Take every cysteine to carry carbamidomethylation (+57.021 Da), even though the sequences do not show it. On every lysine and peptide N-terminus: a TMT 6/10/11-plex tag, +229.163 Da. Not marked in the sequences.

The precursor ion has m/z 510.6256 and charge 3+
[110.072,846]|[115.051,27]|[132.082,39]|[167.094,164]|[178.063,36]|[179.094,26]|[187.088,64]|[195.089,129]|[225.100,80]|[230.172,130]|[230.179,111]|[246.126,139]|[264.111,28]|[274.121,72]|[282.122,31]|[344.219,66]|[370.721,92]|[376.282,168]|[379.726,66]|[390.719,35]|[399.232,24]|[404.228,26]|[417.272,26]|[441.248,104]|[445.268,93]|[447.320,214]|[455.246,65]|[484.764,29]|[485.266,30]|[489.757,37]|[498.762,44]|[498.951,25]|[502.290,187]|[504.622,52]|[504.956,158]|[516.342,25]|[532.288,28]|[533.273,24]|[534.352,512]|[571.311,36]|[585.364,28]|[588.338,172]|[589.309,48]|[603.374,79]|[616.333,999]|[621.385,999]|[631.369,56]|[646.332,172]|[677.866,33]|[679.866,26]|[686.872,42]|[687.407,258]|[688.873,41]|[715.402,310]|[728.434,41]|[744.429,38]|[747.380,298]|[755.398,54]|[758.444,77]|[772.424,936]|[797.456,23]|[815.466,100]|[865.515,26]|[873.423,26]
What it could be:
#1 NTGNVGHSSAK 0.90
Mods: only the fixed ones; Elemental formula: C58[13C]8H110N18[15N]2O21; Mass error: +12.2 ppm; Bonds covered: 10 of 10; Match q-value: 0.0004; Protein: Methyl-accepting chemotaxis sensory transducer (Dhaf_0686, B8FVW4); Measured neutral mass: 1528.855 Da
Ion assignments:
[110.072,846] "Imm-H"|[115.051,27] "?"|[132.082,39] "?"|[167.094,164] "int GH-CO"|[178.063,36] "?"|[179.094,26] "?"|[187.088,64] "?"|[195.089,129] "int GH"|[225.100,80] "int HS"|[230.172,130] "cleaved tag"|[230.179,111] "?"|[246.126,139] "?"|[264.111,28] "int GHS-H2O"|[274.121,72] "?"|[282.122,31] "int GHS"|[344.219,66] "b1"|[370.721,92] "y5-H2O²⁺"|[376.282,168] "y1"|[379.726,66] "y5²⁺"|[390.719,35] "?"|[399.232,24] "y6-H2O²⁺"|[404.228,26] "?"|[417.272,26] "a2"|[441.248,104] "?"|[445.268,93] "b2"|[447.320,214] "y2"|[455.246,65] "b7²⁺"|[484.764,29] "?"|[485.266,30] "b3-NH3"|[489.757,37] "b8-H2O²⁺"|[498.762,44] "b8²⁺"|[498.951,25] "?"|[502.290,187] "b3"|[504.622,52] "precursor-H2O³⁺"|[504.956,158] "?"|[516.342,25] "y3-H2O"|[532.288,28] "?"|[533.273,24] "b9-H2O²⁺"|[534.352,512] "y3"|[571.311,36] "?"|[585.364,28] "?"|[588.338,172] "a4"|[589.309,48] "?"|[603.374,79] "y4-H2O"|[616.333,999] "b4"|[621.385,999] "y4"|[631.369,56] "?"|[646.332,172] "?"|[677.866,33] "?"|[679.866,26] "?"|[686.872,42] "?"|[687.407,258] "a5"|[688.873,41] "?"|[715.402,310] "b5"|[728.434,41] "?"|[744.429,38] "a6"|[747.380,298] "?"|[755.398,54] "b6-NH3"|[758.444,77] "y5"|[772.424,936] "b6"|[797.456,23] "y6-H2O"|[815.466,100] "y6"|[865.515,26] "?"|[873.423,26] "?"

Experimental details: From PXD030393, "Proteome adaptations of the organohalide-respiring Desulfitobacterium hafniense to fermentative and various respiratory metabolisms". This one is from Desulfitobacterium hafniense DCB-2. Conditions of this sample: strain: DCB-2; material: cells; extract: OFF-Gel peptide fraction; fraction: 12. Proteolysis: trypsin. Fragment spectra were generated by HCD and measured on Orbitrap Fusion Lumos.